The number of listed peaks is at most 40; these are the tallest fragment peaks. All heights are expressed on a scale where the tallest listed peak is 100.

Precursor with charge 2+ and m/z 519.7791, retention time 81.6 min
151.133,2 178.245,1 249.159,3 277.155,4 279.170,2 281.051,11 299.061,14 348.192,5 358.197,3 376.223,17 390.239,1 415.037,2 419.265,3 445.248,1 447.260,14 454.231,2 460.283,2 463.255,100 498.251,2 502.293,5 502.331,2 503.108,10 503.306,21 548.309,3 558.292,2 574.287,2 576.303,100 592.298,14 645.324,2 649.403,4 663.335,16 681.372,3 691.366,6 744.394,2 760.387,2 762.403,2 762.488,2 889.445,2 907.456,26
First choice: YLAVESPFL
Probability correct: 99%
Precursor mass error: +0.3 ppm | Share of listed intensity explained: 79% | Cleavages seen: 7 of 8 | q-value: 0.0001 | Source protein: Carnitine O-palmitoyltransferase 1, liver isoform (CPT1A, P50416) | Protein positions: 666-674 | Taxon: Homo sapiens | Residues the ladder does not order: Y1-L2
Ion assignments:
m/z 249.159: a2
m/z 277.155: b2
m/z 279.170: y2
m/z 348.192: b3
m/z 376.223: y3
m/z 419.265: a4
m/z 445.248: y4-H2O
m/z 447.260: b4
m/z 463.255: y4
m/z 548.309: a5
m/z 558.292: b5-H2O
m/z 574.287: y5-H2O
m/z 576.303: b5
m/z 592.298: y5
m/z 645.324: b6-H2O
m/z 663.335: b6
m/z 691.366: y6
m/z 744.394: y7-H2O
m/z 760.387: b7
m/z 762.403: y7
m/z 889.445: b8-H2O
m/z 907.456: b8

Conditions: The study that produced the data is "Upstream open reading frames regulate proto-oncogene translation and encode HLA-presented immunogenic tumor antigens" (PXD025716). The sample derives from Homo sapiens. Sample conditions: material: CD34-enriched hematopoietic progenitor cells from mobilized blood; clinical group: benign (no hematological malignancy); extract: HLA class I peptides (W6/32 immunoaffinity); method: nano-LC-MS/MS, Orbitrap Fusion Lumos, CID, positive. A protease was not used on the sample before the peptides were measured. Ion dissociation was performed by CID.